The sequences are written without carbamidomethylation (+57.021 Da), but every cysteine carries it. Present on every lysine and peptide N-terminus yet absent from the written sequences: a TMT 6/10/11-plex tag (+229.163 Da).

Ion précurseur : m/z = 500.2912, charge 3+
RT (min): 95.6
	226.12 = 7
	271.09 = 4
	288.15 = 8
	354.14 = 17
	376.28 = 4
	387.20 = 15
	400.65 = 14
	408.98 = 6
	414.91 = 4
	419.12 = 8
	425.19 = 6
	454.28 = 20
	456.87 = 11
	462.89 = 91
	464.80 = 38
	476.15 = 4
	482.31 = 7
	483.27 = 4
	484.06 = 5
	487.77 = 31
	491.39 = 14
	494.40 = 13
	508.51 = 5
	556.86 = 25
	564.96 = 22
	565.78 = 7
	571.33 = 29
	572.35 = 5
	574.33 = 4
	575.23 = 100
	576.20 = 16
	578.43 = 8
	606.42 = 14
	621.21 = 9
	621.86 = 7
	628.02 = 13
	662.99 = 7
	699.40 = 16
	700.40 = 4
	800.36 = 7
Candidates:
1. N(+0.98)MVPQQALVIR [0.85]
Bonds covered: 7 of 10
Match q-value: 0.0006
Measured neutral mass: 1497.852 Da
Residues whose order the peaks leave open: N1-M2, P4-Q5, A7-L8
Ion assignments: 575.23 b3, 462.89 y8^2+, 464.80 b6^2+, 571.33 y5, 556.86 b8^2+, 699.40 y6, 576.20 b3 13C, 387.20 y3, 606.42 b9^2+, 491.39 b7-H2O^2+, 400.65 b5^2+, 494.40 precursor-H2O^3+, 288.15 y2, 482.31 y4-H2O, 662.99 b10^2+, 800.36 b5, 572.35 y5 13C, 476.15 b2, 700.40 y6 13C, 271.09 y2-NH3

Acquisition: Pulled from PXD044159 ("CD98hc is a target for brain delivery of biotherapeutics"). Source species: Homo sapiens. Protein digestion was performed with trypsin. The mass spectrometer used was Orbitrap Fusion, with CID as the fragmentation method. Fragment tolerance: 0.5 m/z.